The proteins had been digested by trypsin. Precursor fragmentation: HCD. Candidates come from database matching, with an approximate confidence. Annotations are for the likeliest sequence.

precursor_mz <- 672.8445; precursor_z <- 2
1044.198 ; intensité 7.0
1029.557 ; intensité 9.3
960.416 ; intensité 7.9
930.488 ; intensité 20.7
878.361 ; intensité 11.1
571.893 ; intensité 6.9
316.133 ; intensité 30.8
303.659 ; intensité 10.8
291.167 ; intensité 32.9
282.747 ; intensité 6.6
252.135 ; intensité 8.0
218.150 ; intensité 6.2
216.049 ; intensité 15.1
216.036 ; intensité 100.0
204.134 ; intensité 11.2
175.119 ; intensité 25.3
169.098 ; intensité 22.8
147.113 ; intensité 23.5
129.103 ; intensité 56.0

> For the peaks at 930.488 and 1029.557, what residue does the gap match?
For a gap of 99.069, the match is valine (V), with residue mass 99.068.

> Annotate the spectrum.
147.11,y1
204.13,y2
291.17,y3
930.49,y9
1029.56,y10
169.10,b2
316.13,b3
129.10,y1-18
252.14,b3-64

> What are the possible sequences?
PAM(ox)VEKGPEVSGK, probability 99%

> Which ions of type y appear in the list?
y1, y2, y3, y9 and y10.

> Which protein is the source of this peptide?
REST corepressor 1 (RCOR1, Q9UKL0, Homo sapiens), residues 2 to 14.

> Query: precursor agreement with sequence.
Taking 672.8450 as the calculated m/z, the error equals -0.8 ppm.

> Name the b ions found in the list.
b2 and b3.